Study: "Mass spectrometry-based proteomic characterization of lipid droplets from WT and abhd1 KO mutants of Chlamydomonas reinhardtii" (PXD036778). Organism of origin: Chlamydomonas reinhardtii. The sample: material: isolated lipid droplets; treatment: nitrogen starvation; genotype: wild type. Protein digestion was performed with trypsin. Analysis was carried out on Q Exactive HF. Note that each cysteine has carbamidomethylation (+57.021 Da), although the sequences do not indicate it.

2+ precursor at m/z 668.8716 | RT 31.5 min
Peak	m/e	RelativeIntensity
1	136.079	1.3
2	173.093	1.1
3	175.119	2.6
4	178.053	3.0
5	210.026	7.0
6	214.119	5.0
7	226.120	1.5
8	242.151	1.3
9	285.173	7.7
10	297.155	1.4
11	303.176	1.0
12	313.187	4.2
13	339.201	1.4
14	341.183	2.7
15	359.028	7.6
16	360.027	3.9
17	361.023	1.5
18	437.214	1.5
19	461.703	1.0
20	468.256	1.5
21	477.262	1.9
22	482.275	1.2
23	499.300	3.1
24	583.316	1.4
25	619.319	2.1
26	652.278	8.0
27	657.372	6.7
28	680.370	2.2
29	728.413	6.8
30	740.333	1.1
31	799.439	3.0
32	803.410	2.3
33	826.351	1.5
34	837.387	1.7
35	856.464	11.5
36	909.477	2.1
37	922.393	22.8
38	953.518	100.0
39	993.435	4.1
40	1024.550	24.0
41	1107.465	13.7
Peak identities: y1 +R = 175.12 | y2 +Q = 303.18 | y4 +PV = 499.30 | y6 +GT = 657.37 | y7 +A = 728.41 | y8 +A = 799.44 | y9 +G = 856.46 | y10 +P = 953.52 | y10++ = 477.26 | y11 +A = 1024.55 | b3 +AAA = 214.12 | b4 +V = 313.19 | b9 = 680.37 | y4-NH3 = 482.28 | y5-NH3 = 583.32 | y10-H2O++ = 468.26 | internal APG = 226.12 | internal AAV = 242.15 | internal APGA = 297.16 | internal AVAP = 339.20
Best candidate: AAAVAPGAAGTPVQR (confident, 99%)
Chemical formula: C57H97N19O18
Error: +2.1 ppm
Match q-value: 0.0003
From protein: Uncharacterized protein (CHLRE_16g691327v5, A0A2K3CWA7)
Neutral mass: 1335.729 Da
Order not shown by the fragments: G10-T11, P12-V13